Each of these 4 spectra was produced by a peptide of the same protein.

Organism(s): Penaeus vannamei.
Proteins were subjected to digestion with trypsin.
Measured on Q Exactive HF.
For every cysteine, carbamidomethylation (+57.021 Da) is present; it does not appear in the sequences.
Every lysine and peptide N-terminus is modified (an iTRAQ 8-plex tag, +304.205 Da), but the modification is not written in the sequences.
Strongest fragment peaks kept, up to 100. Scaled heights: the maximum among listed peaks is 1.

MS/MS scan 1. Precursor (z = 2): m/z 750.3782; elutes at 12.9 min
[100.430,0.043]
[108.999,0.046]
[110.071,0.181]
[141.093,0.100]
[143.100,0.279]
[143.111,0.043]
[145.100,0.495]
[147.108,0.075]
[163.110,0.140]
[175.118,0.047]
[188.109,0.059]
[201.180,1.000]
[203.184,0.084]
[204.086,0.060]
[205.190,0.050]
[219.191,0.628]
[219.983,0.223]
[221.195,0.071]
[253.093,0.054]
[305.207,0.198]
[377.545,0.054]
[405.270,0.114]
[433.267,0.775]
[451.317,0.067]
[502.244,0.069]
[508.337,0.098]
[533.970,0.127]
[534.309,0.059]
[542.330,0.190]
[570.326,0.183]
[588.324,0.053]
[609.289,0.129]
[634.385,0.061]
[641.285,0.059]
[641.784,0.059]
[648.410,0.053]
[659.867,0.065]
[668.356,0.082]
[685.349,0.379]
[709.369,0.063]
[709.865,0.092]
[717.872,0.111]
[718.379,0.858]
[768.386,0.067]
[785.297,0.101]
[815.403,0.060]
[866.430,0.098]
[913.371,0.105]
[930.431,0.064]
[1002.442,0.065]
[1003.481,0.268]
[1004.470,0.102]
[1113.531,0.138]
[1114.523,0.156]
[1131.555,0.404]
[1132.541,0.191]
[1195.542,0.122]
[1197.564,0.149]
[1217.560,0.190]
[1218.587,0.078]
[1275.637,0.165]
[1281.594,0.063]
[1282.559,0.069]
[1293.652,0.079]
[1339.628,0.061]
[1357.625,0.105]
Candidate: QHDM[+15.9949]CGK - firm, 98%
Matched peaks:
m/z 718.38: p-CH4SO^2+
m/z 433.27: b1
m/z 685.35: b3
m/z 1003.48: y6-CH4SO
m/z 542.33: a2
m/z 570.33: b2
m/z 110.07: immonium H
m/z 405.27: a1
m/z 508.34: y2
m/z 866.43: y5-CH4SO
m/z 668.36: y3
m/z 768.39: b4-CH4SO
m/z 451.32: y1
m/z 930.43: y5
m/z 815.40: y4

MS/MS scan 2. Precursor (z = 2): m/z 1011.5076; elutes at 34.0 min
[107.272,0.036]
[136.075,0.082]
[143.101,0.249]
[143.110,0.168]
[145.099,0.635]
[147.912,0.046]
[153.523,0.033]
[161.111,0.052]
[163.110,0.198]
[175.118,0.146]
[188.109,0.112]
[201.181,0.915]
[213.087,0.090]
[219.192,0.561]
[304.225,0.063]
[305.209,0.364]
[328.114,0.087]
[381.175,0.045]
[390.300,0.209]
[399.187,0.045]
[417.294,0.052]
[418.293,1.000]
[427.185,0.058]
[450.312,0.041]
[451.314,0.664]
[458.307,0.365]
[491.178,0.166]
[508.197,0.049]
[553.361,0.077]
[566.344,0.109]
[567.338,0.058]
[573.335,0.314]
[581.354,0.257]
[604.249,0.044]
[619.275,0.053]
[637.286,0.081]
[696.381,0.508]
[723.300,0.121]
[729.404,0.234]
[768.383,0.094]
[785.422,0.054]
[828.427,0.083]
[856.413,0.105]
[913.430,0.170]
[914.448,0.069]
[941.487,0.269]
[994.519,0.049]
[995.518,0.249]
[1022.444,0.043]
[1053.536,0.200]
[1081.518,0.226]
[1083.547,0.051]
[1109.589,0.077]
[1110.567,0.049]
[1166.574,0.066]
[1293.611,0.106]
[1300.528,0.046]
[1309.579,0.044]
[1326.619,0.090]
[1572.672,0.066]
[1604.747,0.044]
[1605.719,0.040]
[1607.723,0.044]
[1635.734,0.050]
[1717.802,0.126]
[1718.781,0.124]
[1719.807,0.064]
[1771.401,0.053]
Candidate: IYDCGPAPDYDK - firm, 99%
Matched peaks:
m/z 418.29: b1
m/z 451.31: y1
m/z 696.38: b3
m/z 305.21: cleaved tag
m/z 941.49: y5
m/z 581.35: b2
m/z 729.40: y3
m/z 1081.52: b7
m/z 390.30: a1
m/z 913.43: b5
m/z 566.34: y2
m/z 1293.61: b9
m/z 856.41: b4
m/z 213.09: internal-PD
m/z 1326.62: y9
m/z 136.08: immonium Y
m/z 1109.59: y7
m/z 553.36: a2
m/z 1166.57: y8
m/z 994.52: y6-H2O
m/z 381.18: internal-PAPD
m/z 1309.58: y9-NH3

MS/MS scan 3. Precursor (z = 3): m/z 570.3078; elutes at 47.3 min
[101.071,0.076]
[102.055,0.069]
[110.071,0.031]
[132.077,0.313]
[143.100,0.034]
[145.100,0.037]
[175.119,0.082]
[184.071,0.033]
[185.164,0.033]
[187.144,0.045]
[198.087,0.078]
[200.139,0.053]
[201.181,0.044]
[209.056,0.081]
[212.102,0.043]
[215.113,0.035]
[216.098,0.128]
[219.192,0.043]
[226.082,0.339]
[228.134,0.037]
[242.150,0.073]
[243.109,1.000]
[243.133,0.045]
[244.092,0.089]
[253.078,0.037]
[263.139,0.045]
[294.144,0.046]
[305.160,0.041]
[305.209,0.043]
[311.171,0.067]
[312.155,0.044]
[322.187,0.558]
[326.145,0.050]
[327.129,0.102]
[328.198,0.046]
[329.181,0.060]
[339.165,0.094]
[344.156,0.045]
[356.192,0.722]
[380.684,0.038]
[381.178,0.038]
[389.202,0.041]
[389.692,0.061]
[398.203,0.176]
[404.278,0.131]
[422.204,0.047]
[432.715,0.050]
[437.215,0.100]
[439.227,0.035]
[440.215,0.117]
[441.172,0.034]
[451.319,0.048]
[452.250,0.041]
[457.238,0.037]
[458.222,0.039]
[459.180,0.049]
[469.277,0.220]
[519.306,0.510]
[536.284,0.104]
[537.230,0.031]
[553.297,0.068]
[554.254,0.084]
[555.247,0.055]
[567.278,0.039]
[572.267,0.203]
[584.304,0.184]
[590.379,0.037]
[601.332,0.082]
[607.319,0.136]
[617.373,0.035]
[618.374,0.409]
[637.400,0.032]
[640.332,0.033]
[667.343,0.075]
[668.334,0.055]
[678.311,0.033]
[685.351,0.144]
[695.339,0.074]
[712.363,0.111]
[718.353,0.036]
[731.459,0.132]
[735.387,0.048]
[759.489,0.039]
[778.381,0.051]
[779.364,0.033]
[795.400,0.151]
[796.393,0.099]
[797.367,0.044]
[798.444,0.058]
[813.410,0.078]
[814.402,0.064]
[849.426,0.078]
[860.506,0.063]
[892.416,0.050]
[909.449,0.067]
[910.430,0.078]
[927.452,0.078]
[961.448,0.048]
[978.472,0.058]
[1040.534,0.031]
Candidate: VDVLENQAVDFR - firm, 99%
Matched peaks:
m/z 322.19: y2
m/z 519.31: b2
m/z 618.37: b3
m/z 607.32: y5
m/z 731.46: b4
m/z 404.28: b1
m/z 536.28: y4
m/z 437.22: y3
m/z 175.12: y1
m/z 849.43: y7
m/z 101.07: immonium Q
m/z 102.06: immonium E
m/z 860.51: b5
m/z 978.47: y8
m/z 961.45: y8-NH3
m/z 735.39: y6
m/z 305.16: y2-NH3
m/z 590.38: a3
m/z 718.35: y6-NH3

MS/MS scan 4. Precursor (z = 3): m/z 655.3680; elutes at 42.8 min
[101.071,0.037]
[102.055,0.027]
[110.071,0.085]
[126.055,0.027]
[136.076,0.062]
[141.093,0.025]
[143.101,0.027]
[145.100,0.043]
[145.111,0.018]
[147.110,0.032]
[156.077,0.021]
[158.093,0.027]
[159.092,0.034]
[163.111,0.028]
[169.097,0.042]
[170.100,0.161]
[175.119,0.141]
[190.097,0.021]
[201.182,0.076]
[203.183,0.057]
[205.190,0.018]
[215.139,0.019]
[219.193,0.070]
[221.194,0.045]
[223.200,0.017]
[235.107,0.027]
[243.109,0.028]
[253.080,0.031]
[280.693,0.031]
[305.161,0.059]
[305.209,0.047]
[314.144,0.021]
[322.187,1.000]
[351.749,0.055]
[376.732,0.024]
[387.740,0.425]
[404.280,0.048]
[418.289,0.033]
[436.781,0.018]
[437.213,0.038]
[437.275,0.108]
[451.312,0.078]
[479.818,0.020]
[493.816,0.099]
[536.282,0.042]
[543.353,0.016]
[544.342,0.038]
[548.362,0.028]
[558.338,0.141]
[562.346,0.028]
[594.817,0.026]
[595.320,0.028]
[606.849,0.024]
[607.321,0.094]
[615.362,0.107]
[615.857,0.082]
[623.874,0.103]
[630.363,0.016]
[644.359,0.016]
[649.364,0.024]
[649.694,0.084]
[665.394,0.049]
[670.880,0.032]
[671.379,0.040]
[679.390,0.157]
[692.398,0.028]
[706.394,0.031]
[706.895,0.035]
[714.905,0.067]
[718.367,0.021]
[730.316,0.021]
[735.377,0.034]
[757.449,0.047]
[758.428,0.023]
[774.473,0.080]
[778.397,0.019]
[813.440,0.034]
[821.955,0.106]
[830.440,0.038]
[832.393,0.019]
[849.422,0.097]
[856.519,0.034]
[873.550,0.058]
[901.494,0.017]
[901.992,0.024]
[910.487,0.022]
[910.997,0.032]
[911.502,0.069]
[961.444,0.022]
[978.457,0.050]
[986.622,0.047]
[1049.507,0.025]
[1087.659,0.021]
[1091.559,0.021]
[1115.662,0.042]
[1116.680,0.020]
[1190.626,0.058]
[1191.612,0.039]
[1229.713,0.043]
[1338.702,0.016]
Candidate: VRVDVLENQAVDFR - firm, 99%
Matched peaks:
m/z 322.19: y2
m/z 387.74: b4^2+
m/z 679.39: b9^2+
m/z 558.34: b7^2+
m/z 175.12: y1
m/z 437.28: b5^2+
m/z 615.36: b8^2+
m/z 821.96: b12^2+
m/z 493.82: b6^2+
m/z 849.42: y7
m/z 607.32: y5
m/z 649.69: p-NH3^3+
m/z 774.47: b4
m/z 714.91: b10^2+
m/z 305.16: y2-NH3
m/z 873.55: b5
m/z 1190.63: y10
m/z 978.46: y8
m/z 404.28: b1
m/z 757.45: b4-NH3
m/z 986.62: b6
m/z 1229.71: b8
m/z 536.28: y4
m/z 1115.66: b7
m/z 671.38: b9-NH3^2+ M+1
m/z 437.21: y3
m/z 101.07: immonium Q
m/z 706.90: b10-NH3^2+ M+1
m/z 856.52: b5-NH3
m/z 735.38: y6
m/z 813.44: b12-NH3^2+
m/z 670.88: b9-NH3^2+
m/z 280.69: b2^2+
m/z 706.39: b10-NH3^2+
m/z 243.11: internal-NQ
m/z 158.09: y1-NH3
m/z 102.06: immonium E
m/z 649.36: p-H2O^3+
m/z 606.85: b8-NH3^2+
m/z 961.44: y8-NH3
m/z 314.14: internal-NQA
m/z 1091.56: y9
m/z 832.39: y7-NH3
m/z 543.35: b2-NH3

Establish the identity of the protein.
Glutathione S-transferase (C7M84_002351, A0A423TR82).

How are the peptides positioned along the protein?
IYDCGPAPDYDK (488-499), QHDMCGK (539-545), VRVDVLENQAVDFR (551-564), VDVLENQAVDFR (553-564).

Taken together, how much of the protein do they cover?
That is 33 of 673 residues, so 5%.